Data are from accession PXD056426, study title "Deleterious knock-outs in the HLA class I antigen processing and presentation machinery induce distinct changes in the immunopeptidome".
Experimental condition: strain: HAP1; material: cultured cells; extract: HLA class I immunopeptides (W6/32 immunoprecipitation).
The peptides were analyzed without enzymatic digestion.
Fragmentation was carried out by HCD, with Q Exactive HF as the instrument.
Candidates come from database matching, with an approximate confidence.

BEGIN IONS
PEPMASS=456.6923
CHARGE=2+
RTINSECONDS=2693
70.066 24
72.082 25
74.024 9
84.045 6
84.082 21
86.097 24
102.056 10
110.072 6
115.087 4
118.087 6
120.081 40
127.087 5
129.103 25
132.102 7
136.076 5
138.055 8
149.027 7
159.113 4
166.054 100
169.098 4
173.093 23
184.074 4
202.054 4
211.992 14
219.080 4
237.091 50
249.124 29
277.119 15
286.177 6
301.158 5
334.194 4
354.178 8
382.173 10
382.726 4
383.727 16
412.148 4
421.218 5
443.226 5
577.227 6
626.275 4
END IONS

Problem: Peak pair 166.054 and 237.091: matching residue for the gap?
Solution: Observed difference: 71.037. Matching residue: alanine (A). Residue mass: 71.037.

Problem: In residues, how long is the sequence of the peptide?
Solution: The peptide has 9 residues.

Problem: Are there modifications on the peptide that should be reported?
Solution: Yes, record oxidation on M9.

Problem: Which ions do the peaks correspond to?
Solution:
166.054	y1 +M(ox)
237.091	y2 +A
277.119	b2 +FE
577.227	b6
173.093	y2-CH4SO
219.080	y2-H2O
443.226	y6-CH4SO
249.124	a2
72.082	immonium V
84.045	immonium E-H2O
102.056	immonium E
120.081	immonium F

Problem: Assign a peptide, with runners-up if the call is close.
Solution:
- FEEGGGVAM(ox), secure

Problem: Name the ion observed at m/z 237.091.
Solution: m/z 237.091 = y2; the last 2 residues (AM), charge 1+.

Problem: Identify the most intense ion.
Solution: m/z: 166.054 | Ion: y1 | Description: the last residue (M), charge 1+